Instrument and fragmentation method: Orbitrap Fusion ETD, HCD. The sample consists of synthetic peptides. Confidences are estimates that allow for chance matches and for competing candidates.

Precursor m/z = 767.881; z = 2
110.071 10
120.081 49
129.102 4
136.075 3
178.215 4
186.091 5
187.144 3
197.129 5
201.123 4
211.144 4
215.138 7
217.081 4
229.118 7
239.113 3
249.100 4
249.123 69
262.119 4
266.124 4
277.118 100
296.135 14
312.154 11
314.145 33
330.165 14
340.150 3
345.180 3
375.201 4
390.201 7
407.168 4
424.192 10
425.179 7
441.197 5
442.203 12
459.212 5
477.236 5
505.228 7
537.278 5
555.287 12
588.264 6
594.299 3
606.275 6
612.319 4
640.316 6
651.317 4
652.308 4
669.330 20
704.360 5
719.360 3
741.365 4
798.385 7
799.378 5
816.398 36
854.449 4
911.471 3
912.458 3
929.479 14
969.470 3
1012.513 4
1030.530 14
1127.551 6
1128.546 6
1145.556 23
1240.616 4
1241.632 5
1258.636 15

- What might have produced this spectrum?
  FEIDTLFNLQHTG
Conf.: 0.99

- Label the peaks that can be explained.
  {"277.118": "b2", "249.123": "a2", "120.081": "imm F", "816.398": "y7", "314.145": "y3", "1145.556": "y10", "669.330": "y6", "1258.636": "y11", "1030.530": "y9", "296.135": "y3-18", "330.165": "internal-IDT", "929.479": "y8", "555.287": "y5", "442.203": "y4", "312.154": "internal-IDT-18", "424.192": "y4-18", "110.071": "imm H", "798.385": "y7-18", "229.118": "internal-ID", "425.179": "y4-17", "505.228": "b4", "390.201": "b3", "215.138": "internal-TL", "606.275": "b5", "588.264": "b5-18", "1128.546": "y10-18 M+1", "1127.551": "y10-18", "459.212": "internal-EIDT", "477.236": "a4", "799.378": "y7-17", "537.278": "y5-18", "197.129": "internal-TL-18", "266.124": "internal-QH", "652.308": "y6-17", "651.317": "y6-18", "375.201": "internal-LFN", "217.081": "internal-DT", "1012.513": "y9-18", "262.119": "internal-FN", "201.123": "internal-ID-28", "187.144": "internal-TL-28", "239.113": "internal-HT", "912.458": "y8-17", "719.360": "b6", "911.471": "y8-18"}